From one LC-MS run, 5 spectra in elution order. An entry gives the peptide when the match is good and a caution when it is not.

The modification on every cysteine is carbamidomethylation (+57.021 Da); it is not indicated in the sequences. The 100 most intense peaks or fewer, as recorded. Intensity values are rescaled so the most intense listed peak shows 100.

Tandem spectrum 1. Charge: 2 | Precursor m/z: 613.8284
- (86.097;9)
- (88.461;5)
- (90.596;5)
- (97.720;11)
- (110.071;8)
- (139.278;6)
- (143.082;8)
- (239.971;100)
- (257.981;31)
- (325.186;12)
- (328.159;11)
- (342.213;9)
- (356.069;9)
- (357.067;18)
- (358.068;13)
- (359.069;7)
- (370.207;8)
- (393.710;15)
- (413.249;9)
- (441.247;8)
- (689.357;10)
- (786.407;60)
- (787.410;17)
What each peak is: 786.407 (y(8)) | 787.410 (y(8) 13C) | 393.710 (y(8)^2) | 325.186 (internal GGLP) | 328.159 (b(5)) | 689.357 (y(7)) | 413.249 (a(6)) | 86.097 (L/I immonium) | 441.247 (b(6)) | 143.082 (b(2))
Assignment: AAAGGLPPSASATR
ID confidence: very likely, 90%
Mass error: +0.6 ppm | Bond coverage: 4 of 13

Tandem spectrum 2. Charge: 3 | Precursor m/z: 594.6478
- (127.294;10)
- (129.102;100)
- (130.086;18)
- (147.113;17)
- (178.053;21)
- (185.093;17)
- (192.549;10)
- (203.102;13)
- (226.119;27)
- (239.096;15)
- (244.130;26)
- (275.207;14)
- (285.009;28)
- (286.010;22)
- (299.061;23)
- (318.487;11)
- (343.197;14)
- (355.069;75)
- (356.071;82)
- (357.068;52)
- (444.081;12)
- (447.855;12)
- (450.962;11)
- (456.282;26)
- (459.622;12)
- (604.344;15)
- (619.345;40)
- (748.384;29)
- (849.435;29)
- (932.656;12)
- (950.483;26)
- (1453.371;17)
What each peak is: 129.102 (y(1)-H2O) | 619.345 (y(5)) | 849.435 (y(7)) | 748.384 (y(6)) | 456.282 (b(4)) | 950.483 (y(8)) | 130.086 (y(1)-NH3) | 147.113 (y(1)) | 343.197 (internal DKV) | 275.207 (y(2))
Assignment: LDKVFGTATTESEQKK
ID confidence: very likely, 90%
Mass error: +0.5 ppm | Bond coverage: 7 of 15

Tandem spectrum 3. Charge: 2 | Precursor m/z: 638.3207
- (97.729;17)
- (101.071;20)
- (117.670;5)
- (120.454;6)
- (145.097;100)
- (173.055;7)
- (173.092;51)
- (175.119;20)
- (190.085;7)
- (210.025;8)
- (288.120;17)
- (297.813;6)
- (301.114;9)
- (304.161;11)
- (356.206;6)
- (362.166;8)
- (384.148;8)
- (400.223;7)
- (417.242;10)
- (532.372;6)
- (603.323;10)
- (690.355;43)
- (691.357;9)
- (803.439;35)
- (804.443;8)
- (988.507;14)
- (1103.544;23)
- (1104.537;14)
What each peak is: 145.097 (a(2)) | 173.092 (b(2)) | 690.355 (y(5)) | 803.439 (y(6)) | 1103.544 (y(9)) | 101.071 (Q immonium) | 175.119 (y(1)) | 288.120 (b(3)) | 988.507 (y(8)) | 304.161 (y(2)) | 603.323 (y(4)) | 417.242 (y(3)) | 691.357 (y(5) 13C) | 301.114 (internal DGQ) | 804.443 (y(6) 13C) | 400.223 (y(3)-NH3) | 173.055 (internal DG)
Assignment: TADGQLSWLER
ID confidence: near certain, 99%
Mass error: +1.0 ppm | Bond coverage: 8 of 10

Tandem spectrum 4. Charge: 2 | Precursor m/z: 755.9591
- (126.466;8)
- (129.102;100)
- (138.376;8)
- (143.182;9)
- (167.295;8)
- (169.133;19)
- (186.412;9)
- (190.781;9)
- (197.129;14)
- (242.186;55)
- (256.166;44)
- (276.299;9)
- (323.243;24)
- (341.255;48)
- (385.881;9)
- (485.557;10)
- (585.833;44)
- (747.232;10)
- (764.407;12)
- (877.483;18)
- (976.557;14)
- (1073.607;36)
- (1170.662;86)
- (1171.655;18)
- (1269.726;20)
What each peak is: 1170.662 (y(10)) | 242.186 (b(2)) | 341.255 (b(3)) | 585.833 (y(10)^2) | 1073.607 (y(9)) | 323.243 (b(3)-H2O) | 1269.726 (y(11)) | 169.133 (internal VP-CO) | 877.483 (y(7)) | 1171.655 (y(10) 13C) | 976.557 (y(8)) | 197.129 (internal VP) | 764.407 (y(6))
Assignment: LKVPPVINQFVTR
ID confidence: near certain, 99%
Mass error: +0.3 ppm | Bond coverage: 6 of 12

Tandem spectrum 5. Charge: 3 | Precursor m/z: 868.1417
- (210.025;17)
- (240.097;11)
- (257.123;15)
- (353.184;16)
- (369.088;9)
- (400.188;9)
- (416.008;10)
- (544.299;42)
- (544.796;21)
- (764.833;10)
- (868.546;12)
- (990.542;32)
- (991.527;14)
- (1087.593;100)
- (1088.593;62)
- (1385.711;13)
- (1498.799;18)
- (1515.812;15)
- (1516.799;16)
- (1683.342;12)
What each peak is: 1087.593 (y(9)) | 1088.593 (y(9) 13C) | 544.299 (y(9)^2) | 990.542 (y(8)) | 544.796 (y(9)^2 13C) | 1498.799 (b(14)-NH3) | 353.184 (b(3)-NH3) | 1515.812 (b(14)) | 257.123 (b(2)) | 1385.711 (b(13)-NH3) | 240.097 (b(2)-NH3)
Assignment: QQLGQPAREPSPLLPPSVQQYLR
ID confidence: toss-up, 60%

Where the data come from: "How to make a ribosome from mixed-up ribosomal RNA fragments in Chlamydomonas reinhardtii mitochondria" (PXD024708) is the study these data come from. The sample originates from Chlamydomonas reinhardtii. The study characterises the mitochondrial ribosome of the green alga Chlamydomonas reinhardtii by biochemistry, cryo-EM, cryo-ET and amiRNA knockdowns. Mitoribosomes were isolated from purified mitochondria by sucrose density gradients, and gradient fractions were analysed by nanoLC-MS/MS to identify their protein composition. Only one run is deposited here. Methanol/ammonium acetate precipitation, DTT reduction, iodoacetamide alkylation, trypsin digestion; nanoLC (C18, 160 min gradient) on Q Exactive Plus, positive mode DDA, HCD top10. Proteolysis: trypsin.